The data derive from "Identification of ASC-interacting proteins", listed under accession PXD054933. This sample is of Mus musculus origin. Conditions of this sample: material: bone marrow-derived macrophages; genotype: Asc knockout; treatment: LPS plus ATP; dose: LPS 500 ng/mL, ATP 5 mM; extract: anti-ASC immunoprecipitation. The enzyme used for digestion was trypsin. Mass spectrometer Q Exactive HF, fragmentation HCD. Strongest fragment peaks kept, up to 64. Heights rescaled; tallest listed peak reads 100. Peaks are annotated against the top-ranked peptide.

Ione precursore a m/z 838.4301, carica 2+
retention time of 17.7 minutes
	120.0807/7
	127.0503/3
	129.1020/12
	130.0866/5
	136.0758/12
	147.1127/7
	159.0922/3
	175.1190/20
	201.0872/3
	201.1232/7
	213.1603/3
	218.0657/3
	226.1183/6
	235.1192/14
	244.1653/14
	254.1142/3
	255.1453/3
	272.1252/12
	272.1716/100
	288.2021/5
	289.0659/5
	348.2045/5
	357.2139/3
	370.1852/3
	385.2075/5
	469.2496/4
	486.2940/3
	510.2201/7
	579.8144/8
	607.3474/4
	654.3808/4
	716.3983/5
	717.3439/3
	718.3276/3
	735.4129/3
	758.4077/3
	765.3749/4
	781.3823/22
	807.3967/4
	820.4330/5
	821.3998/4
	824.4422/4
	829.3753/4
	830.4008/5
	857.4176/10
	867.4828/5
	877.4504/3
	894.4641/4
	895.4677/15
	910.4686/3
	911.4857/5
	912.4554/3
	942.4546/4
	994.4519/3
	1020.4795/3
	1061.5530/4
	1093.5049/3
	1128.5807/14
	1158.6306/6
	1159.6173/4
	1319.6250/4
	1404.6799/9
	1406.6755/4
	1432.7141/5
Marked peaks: 175.1190: y1 +R | 272.1716: y2 +P | 781.3823: y7 | 894.4641: y8 +L | 1128.5807: y10 +PH | 201.0872: b2 +EA | 272.1252: b3 +A | 385.2075: b4 +L | 895.4677: b8 | 1404.6799: b13 | 255.1453: y2-NH3 | 254.1142: b3-H2O | 877.4504: b8-H2O | 357.2139: a4 | 235.1192: internal-PH | 348.2045: internal-PHL | 510.2201: internal-PPEAD | 136.0758: immonium Y
Putative peptide: EAALYPHLPPEADPR
Probability: 0.99
Molecular formula: C76H114N20O23; Monoisotopic mass: 1674.8366 Da; Matched intensity: 54%; Bonds covered: 8 of 14; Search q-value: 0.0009; Source protein: Sequestosome-1 (Sqstm1, Q64337); Position in protein: 381-395; Precursor neutral mass: 1674.846 Da